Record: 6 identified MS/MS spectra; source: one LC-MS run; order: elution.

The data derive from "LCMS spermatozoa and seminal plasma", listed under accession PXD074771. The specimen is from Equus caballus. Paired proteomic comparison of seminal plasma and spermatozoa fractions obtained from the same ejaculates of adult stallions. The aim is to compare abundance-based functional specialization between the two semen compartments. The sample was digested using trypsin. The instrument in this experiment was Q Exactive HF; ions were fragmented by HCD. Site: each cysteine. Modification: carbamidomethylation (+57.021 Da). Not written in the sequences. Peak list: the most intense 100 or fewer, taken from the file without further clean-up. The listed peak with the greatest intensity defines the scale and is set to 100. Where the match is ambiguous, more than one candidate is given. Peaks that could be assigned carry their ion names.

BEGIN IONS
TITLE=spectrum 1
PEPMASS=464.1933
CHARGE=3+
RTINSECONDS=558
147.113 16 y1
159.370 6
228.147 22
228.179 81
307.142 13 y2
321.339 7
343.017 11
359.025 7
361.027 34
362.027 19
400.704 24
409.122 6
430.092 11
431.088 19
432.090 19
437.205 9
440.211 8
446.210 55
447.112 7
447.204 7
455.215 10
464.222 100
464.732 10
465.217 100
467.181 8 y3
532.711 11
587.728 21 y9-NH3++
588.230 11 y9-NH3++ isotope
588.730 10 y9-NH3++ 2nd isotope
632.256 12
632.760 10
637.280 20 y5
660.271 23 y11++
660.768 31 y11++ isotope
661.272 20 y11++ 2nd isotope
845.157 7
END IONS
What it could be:
1. AGAQCHEGLCCK 90%
Intensity explained: 22%; Protein's organism: Equus caballus; Residues whose order the peaks leave open: G2-E7, G8-L9

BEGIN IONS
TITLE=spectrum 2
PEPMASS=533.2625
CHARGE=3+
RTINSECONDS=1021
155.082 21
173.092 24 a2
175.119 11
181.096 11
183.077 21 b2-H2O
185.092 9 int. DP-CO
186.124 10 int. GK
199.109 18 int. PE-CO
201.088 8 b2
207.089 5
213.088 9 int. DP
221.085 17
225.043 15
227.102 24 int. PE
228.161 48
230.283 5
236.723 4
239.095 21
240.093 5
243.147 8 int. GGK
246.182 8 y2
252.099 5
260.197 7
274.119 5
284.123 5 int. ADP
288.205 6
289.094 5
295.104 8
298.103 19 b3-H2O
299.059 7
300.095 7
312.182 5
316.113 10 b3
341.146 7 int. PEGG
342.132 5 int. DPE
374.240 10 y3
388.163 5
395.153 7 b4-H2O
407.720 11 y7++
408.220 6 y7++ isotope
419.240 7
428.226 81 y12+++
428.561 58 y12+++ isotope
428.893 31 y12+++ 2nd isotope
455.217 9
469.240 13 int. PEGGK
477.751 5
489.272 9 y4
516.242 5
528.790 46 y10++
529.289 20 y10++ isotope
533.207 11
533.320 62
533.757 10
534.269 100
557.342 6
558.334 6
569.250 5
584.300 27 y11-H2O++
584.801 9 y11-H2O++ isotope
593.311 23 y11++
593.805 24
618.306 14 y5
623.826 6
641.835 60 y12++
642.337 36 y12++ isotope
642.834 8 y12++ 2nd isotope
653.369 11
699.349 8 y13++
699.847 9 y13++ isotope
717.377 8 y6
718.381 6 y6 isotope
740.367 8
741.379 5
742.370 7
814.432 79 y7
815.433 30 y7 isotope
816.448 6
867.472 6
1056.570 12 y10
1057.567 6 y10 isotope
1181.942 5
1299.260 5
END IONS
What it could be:
1. EADPEGGKPVEDQVK 99%
Intensity explained: 61%; Protein's organism: Equus caballus; Residues whose order the peaks leave open: E1-A2, G6-K8, V14-K15

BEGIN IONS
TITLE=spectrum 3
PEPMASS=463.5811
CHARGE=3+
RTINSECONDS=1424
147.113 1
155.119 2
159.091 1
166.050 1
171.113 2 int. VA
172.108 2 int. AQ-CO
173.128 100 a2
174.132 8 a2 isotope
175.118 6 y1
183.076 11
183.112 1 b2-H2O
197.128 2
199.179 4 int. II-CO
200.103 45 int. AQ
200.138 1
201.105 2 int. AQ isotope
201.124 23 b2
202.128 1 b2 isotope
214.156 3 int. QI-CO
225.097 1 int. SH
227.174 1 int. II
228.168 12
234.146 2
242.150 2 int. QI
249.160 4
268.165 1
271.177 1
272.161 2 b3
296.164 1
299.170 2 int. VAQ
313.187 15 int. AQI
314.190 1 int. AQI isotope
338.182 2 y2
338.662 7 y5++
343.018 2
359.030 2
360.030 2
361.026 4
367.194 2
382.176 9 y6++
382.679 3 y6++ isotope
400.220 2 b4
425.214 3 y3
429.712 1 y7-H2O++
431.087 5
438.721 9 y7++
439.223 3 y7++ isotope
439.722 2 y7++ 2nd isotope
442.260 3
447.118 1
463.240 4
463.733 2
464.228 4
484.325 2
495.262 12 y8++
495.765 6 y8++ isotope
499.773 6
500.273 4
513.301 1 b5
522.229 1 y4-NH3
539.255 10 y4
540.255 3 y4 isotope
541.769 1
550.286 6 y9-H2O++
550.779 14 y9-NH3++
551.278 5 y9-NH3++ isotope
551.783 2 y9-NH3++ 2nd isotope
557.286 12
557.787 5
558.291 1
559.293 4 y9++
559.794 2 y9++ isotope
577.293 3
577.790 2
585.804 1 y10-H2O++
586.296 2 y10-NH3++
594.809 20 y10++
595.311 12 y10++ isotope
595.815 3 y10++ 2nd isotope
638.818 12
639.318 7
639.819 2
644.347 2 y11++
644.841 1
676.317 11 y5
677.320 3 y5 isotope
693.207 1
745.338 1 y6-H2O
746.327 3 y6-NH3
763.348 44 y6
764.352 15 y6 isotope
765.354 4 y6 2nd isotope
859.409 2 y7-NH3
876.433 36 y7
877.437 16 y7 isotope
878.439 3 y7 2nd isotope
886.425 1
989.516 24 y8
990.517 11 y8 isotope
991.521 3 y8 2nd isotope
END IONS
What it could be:
1. TVAQIISHNSYR 99%
Intensity explained: 80%; Protein's organism: Equus caballus; Residues whose order the peaks leave open: none

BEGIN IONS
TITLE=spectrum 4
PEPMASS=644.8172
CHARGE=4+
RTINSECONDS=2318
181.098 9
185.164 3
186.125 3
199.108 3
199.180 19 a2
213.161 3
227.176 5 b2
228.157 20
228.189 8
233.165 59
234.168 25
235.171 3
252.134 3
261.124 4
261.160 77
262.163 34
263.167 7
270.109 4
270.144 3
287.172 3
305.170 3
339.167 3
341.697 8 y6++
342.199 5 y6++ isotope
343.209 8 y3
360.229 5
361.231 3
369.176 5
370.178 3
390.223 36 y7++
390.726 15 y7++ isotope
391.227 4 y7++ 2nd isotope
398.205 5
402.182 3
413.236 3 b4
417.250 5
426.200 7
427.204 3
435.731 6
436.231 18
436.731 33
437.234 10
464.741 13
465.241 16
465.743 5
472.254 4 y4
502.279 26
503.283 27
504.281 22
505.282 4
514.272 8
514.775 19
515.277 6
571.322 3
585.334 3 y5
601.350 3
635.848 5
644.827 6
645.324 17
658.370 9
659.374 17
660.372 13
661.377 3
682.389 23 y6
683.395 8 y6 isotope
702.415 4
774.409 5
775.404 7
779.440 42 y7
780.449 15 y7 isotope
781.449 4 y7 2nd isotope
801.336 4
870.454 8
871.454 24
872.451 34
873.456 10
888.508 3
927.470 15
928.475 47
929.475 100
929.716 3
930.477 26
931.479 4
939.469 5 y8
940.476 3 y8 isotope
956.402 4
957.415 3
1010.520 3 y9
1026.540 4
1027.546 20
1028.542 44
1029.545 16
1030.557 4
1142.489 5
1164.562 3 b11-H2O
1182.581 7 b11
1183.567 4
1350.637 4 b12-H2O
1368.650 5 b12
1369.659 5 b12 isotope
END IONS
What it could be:
1. LIDALESHSDTWPTACPPLEPAR 99%
Intensity explained: 19%; Protein's organism: Equus caballus; Residues whose order the peaks leave open: D3-A4, L5-T11, P13-T14, P21-R23
Probably co-isolated: FLVGPDGVPVMR, 2+, precursor 643.85. Ions: 261.160 [b2], 360.229 [b3], 417.250 [b4], 502.279 [y4], 601.350 [y5], 658.370 [y6], 870.454 [y8], 927.470 [y9], 1026.540 [y10]

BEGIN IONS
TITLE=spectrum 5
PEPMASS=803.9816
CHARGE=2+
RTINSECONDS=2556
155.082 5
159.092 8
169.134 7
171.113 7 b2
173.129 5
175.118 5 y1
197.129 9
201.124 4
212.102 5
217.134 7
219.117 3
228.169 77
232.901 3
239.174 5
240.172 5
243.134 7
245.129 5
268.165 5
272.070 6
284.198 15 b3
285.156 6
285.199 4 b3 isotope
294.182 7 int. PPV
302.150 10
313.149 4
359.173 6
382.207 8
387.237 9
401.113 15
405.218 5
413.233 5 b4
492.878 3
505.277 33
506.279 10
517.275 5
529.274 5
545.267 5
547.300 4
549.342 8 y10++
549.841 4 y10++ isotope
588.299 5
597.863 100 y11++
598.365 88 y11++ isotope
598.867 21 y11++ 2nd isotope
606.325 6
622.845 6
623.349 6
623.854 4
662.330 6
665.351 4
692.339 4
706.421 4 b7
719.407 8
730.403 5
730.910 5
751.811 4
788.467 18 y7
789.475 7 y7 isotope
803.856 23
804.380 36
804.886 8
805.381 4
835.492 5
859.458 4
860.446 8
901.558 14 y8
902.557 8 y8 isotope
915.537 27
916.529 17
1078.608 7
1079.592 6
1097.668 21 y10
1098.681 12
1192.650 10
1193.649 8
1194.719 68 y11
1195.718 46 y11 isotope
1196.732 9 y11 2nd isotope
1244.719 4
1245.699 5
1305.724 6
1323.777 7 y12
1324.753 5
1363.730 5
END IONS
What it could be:
1. GLIEPPVLGQTILTR 99%
Intensity explained: 46%; Protein's organism: Equus caballus; Residues whose order the peaks leave open: G1-L2, P6-V7, G9-T14

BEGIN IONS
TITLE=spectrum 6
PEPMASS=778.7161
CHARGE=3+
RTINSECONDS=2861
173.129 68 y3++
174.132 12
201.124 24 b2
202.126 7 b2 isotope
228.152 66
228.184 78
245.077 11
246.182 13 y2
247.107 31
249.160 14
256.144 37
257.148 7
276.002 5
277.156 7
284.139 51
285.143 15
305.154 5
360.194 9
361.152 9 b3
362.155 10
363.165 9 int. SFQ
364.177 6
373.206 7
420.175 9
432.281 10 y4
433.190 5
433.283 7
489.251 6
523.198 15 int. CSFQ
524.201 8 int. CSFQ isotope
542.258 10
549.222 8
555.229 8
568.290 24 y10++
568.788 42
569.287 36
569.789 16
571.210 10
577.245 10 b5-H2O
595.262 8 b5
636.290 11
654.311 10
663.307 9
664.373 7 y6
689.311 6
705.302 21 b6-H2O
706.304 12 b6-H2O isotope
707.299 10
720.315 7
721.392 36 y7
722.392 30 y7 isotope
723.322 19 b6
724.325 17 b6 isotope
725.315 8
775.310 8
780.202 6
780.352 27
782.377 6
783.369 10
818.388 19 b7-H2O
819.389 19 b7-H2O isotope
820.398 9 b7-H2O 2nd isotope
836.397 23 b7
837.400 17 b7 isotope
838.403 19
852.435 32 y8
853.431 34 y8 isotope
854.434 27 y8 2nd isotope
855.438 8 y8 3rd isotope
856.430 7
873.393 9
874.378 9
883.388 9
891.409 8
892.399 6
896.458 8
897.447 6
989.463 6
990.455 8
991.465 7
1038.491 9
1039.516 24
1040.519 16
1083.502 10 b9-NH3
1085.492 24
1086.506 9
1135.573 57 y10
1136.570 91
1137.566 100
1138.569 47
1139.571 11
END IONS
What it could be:
1. TVCSFQIYTVPWMGTMSVVK 99%
Intensity explained: 36%; Protein's organism: Equus caballus; Residues whose order the peaks leave open: T1-V2, S4-F5, Y8-V10, P11-W12, T15-M16, V19-K20